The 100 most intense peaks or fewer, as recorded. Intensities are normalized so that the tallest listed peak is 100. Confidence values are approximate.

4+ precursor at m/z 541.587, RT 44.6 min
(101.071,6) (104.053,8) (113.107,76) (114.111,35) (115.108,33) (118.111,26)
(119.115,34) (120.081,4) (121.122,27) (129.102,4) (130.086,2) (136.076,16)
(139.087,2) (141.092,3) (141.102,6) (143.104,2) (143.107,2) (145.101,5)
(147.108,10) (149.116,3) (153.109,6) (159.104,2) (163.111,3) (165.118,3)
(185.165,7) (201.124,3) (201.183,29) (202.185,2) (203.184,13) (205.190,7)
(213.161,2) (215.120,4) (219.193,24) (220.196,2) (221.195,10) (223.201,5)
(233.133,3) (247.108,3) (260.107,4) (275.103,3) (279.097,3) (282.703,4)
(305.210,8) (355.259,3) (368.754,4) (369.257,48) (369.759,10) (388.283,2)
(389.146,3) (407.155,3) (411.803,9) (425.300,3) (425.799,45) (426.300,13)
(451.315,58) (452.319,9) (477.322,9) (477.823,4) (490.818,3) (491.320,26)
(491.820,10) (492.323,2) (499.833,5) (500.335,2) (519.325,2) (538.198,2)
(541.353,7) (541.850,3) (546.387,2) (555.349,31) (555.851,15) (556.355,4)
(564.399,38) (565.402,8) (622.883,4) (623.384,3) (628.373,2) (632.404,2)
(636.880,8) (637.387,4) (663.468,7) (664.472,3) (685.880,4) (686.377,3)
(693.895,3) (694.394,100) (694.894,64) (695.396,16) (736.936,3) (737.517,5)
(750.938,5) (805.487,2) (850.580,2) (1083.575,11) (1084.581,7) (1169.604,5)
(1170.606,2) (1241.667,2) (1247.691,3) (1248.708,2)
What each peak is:
- y1, 451.315
- y2, 564.399
- y2++, 282.703
- y3, 663.468
- b1++, 369.257
- b2++, 425.799
- b3++, 491.320
- b4++, 555.349
- b5++, 636.880
- b6++, 694.394
- b7++, 750.938
- y2-H2O, 546.387
- b5-NH3++, 628.373
- b6-NH3++, 685.880
- internal IV-CO, 185.165
- internal IV, 213.161
- internal MQ, 260.107
- internal YD, 279.097
- internal QYD, 407.155
- imm(Q), 101.071
- imm(M), 104.053
- imm(Y), 136.076
- whole tag, 305.210
- tag reporter, 113.107
- tag reporter, 114.111
- tag reporter, 115.108
- tag reporter, 118.111
- tag reporter, 119.115
- tag reporter, 121.122
- b1++ 13C, 369.759
- b2++ 13C, 426.300
- y1 13C, 452.319
- b3++ 13C, 491.820
- b3++ 13C2, 492.323
- b4++ 13C, 555.851
- b4++ 13C2, 556.355
- y2 13C, 565.402
- b5++ 13C, 637.387
- y3 13C, 664.472
- b6-NH3++ 13C, 686.377
- b6++ 13C, 694.894
- b6++ 13C2, 695.396
First choice: [+304.2054]-K[+304.2054]LMQYDIVIK[+304.2054]
Certainty: 0.99
Explained intensity: 75%
Backbone bonds with an ion: 9 of 9
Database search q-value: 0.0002

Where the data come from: The sample originates from Capra hircus. Proteins were subjected to digestion with trypsin. Instrument = Q Exactive HF.